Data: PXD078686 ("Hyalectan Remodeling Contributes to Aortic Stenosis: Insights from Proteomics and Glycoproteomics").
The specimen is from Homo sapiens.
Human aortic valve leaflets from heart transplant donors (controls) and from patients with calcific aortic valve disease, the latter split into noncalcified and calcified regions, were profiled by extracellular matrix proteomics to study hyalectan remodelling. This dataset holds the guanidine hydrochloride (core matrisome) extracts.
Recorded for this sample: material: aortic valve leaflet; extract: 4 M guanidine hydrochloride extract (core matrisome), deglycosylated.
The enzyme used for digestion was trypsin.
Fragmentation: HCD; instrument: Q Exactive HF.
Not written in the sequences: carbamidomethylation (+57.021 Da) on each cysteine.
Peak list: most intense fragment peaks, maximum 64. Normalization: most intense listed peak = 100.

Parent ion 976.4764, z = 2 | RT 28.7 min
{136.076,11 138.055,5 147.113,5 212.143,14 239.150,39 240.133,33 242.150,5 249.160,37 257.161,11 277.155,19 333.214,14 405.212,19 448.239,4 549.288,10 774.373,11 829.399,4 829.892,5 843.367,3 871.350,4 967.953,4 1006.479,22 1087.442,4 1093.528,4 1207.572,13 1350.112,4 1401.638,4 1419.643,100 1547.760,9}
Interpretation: YIQKPDNSPCSITDSVK
Reliability: very high
Mods: only the fixed ones
Molecular formula: C83H134N22O30S
Calculated mass: 1950.9357 Da
Precursor mass error: +1.3 ppm
Share of listed intensity explained: 75%
Bonds covered: 10 of 16
Species: Homo sapiens
Observed mass: 1950.938 Da
Residues whose order the peaks leave open: Y1-I2, P5-D6, P9-I12, S15-V16
Peak annotations: 147.113 (y1); 333.214 (y3); 448.239 (y4); 549.288 (y5); 1006.479 (y9); 1093.528 (y10); 1207.572 (y11); 1419.643 (y13); 1547.760 (y14); 774.373 (y14^2); 277.155 (b2); 405.212 (b3); 1401.638 (y13-18); 829.399 (y15-18^2); 829.892 (y15-17^2); 249.160 (a2); 967.953 (precursor-17^2); 242.150 (int IQ); 257.161 (int QK); 136.076 (Imm-Y)